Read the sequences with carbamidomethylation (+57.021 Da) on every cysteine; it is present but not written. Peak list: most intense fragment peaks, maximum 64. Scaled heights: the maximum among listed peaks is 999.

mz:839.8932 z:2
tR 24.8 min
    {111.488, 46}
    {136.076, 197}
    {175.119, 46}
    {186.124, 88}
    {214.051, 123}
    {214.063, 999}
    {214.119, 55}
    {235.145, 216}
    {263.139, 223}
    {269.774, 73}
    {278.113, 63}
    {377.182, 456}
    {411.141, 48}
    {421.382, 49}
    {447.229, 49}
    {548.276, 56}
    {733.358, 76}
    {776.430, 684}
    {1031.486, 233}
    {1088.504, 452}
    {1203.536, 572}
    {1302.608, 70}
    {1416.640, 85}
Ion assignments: 175.12 -> y1; 447.23 -> y4; 548.28 -> y5; 733.36 -> y7; 1031.49 -> y10; 1088.50 -> y11; 1203.54 -> y12; 1302.61 -> y13; 1416.64 -> y14; 263.14 -> b2; 377.18 -> b3; 235.15 -> a2; 186.12 -> internal NV-CO; 214.12 -> internal NV; 278.11 -> internal YN; 136.08 -> imm. Y
Peptide: VYNVDGPSNNATGQSR 99%
Modified residues: none
Calculated monoisotopic mass: 1677.7707 Da
Precursor mass error: +0.7 ppm
Matched intensity: 59%
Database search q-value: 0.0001
Organism: Homo sapiens
Neutral mass: 1677.772 Da
Order taken from the database: V1-Y2, P7-N9, N10-A11, G13-S15

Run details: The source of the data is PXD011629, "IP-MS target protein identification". Sample conditions: material: SDS-PAGE gel band of immunoprecipitate; treatment: immunoprecipitation with monoclonal antibody; extract: antibody pull-down, in-gel digest. Proteolysis was carried out with trypsin. The technique used to fragment the peptides was HCD.